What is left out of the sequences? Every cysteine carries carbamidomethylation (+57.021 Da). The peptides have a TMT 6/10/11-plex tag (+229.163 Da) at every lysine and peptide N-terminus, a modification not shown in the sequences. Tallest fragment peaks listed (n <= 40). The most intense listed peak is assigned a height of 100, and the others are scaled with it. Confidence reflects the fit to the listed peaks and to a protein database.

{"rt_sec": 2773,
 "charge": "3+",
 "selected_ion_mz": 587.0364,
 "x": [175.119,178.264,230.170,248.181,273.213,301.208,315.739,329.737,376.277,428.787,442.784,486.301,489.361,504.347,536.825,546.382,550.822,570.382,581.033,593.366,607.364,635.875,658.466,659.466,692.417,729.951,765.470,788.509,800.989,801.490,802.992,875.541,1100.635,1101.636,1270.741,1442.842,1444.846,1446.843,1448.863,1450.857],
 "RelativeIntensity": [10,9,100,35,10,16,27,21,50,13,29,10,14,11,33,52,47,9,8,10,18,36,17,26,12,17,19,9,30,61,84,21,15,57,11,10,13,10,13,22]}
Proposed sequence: AKPESELGLK
Probability correct: 99%
PTMs: only the fixed ones
Elemental formula: C71[13C]12H142N15[15N]3O22
Calculated monoisotopic mass: 1758.0860 Da
Error: +0.8 ppm
Cleavages seen: 8 of 9
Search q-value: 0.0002
Measured neutral mass: 1758.087 Da
Order taken from the database: P3-E4
Ion assignments:
m/z 230.170: tag ion
m/z 273.213: a1
m/z 301.208: b1
m/z 329.737: b2++
m/z 376.277: y1
m/z 442.784: b4++
m/z 486.301: b5++
m/z 489.361: y2
m/z 546.382: y3
m/z 550.822: b6++
m/z 581.033: parent-H2O+++
m/z 607.364: b7++
m/z 635.875: b8++
m/z 658.466: b2
m/z 659.466: y4
m/z 692.417: b9++
m/z 729.951: y9++
m/z 788.509: y5
m/z 875.541: y6
m/z 1100.635: b6
m/z 1101.636: y8
m/z 1270.741: b8

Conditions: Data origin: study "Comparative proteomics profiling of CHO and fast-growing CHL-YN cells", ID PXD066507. Source species: Cricetulus griseus. The study compares the proteomes of antibody-producing Chinese hamster lung (CHL-YN) cells, antibody-producing CHO-K1 cells and Chinese hamster lung tissue. The aim is to find which features of the fast-growing CHL-YN host come from the tissue and which are unique to the cell line. Biological triplicates of each group were TMT10plex-labelled, pooled and fractionated into 24 fractions, so each run holds all groups. The protease used was trypsin. Which instrument and fragmentation? Orbitrap Fusion Lumos and HCD.